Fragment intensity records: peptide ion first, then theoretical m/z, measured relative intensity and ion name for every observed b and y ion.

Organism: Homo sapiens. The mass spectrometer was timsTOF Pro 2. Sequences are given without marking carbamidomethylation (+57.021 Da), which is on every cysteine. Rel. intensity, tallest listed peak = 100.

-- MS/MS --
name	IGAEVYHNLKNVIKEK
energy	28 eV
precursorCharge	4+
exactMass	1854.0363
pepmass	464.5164
peak 1385.7899 31 y11
peak 1222.7267 24 y10
peak 1085.6677 25 y9
peak 971.6248 7 y8
peak 884.4261 21 b8
peak 858.5407 23 y7
peak 807.4541 75 y13++
peak 790.4514 100 b14++
peak 742.9328 50 y12++
peak 730.4457 37 y6
peak 726.4039 52 b13++
peak 693.3986 52 y11++
peak 616.4028 57 y5
peak 611.8669 56 y10++
peak 517.3344 48 y4
peak 486.3160 57 y8++
peak 404.2504 51 y3
peak 276.1554 61 y2

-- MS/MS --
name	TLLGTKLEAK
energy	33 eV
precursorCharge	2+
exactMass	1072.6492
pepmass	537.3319
peak 972.6088 38 y9
peak 927.5510 28 b9
peak 859.5247 100 y8
peak 856.5139 14 b8
peak 746.4407 16 y7
peak 727.4713 46 b7
peak 689.4192 57 y6
peak 588.3715 52 y5
peak 460.2766 27 y4
peak 385.2445 34 b4
peak 215.1390 51 b2

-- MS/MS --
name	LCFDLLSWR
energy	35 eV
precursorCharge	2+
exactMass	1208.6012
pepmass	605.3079
peak 1096.5244 67 y8
peak 936.4938 43 y7
peak 789.4254 20 y6
peak 674.3984 66 y5
peak 561.3143 100 y4
peak 448.2303 60 y3